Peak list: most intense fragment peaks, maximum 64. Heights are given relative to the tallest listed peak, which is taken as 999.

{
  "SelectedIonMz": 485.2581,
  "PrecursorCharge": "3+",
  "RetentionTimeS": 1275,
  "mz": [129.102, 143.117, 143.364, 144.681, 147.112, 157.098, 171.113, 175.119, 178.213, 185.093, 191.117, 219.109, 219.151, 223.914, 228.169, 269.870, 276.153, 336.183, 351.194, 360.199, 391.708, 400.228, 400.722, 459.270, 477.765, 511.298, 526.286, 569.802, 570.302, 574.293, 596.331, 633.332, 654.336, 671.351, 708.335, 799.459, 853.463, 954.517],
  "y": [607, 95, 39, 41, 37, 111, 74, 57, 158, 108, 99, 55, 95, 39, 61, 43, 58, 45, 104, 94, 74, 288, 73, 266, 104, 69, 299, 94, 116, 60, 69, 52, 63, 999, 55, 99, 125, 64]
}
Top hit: FAPSPTGSLHVGGAR [near certain, 99%]
Mods: none
Backbone bonds with an ion: 9 of 14
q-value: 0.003
Order not fixed by the main ion series: F1-A2, G7-L9, G12-A14
What each peak is: {"175.119": "y1", "191.117": "a2", "219.109": "b2", "360.199": "y4", "459.270": "y5", "477.765": "y10 2+", "526.286": "y11 2+", "569.802": "y12 2+", "570.302": "y12 2+ isotope", "596.331": "y6", "853.463": "y9", "954.517": "y10"}

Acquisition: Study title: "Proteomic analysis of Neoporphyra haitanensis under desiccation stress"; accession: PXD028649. The sample was sourced from Pyropia haitanensis. Experimental condition: material: thalli; treatment: desiccation to 5% relative water content. The protease here was trypsin. Instrument and fragmentation method: Orbitrap Fusion Lumos, HCD.